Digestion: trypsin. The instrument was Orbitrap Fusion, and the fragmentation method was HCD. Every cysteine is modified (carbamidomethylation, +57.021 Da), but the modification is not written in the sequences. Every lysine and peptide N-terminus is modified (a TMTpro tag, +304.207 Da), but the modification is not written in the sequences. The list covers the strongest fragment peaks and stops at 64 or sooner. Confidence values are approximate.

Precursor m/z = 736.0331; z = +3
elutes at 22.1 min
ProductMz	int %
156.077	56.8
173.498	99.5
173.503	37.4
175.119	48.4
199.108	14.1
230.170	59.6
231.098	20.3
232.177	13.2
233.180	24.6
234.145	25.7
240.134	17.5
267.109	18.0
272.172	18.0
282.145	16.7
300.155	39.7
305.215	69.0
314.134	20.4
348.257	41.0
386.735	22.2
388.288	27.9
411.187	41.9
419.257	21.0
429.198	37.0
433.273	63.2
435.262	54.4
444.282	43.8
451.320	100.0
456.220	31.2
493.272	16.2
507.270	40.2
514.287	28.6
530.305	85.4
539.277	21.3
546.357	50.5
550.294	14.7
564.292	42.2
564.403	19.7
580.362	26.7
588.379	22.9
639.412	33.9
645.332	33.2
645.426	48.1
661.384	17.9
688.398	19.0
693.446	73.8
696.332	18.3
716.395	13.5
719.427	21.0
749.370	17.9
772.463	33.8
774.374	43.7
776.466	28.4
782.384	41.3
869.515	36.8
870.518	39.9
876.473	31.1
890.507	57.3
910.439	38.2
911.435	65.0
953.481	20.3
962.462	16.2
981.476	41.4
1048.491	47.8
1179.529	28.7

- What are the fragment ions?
  y1 +R = 175.119, y4 +QQV = 530.305, y5 +D = 645.332, y6 +E = 774.374, y7 +H = 911.435, y7(2+) = 456.220, y8 +H = 1048.491, y9 +M = 1179.529, b1 +Q = 433.273, b2 +L = 546.357, b3 +V = 645.426, b4 +M = 776.466, b5 +N = 890.507, b6(2+) +H = 514.287, tag ion = 305.215

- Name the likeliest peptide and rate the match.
    QLVMNHMHHEDQQVR	0.99

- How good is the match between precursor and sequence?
  Calculated m/z: 736.0358; error: -3.7 ppm.

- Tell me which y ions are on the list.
  y1, y4, y5, y6, y7, y8 and y9.

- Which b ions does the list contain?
  b1, b2, b3, b4, b5 and b6.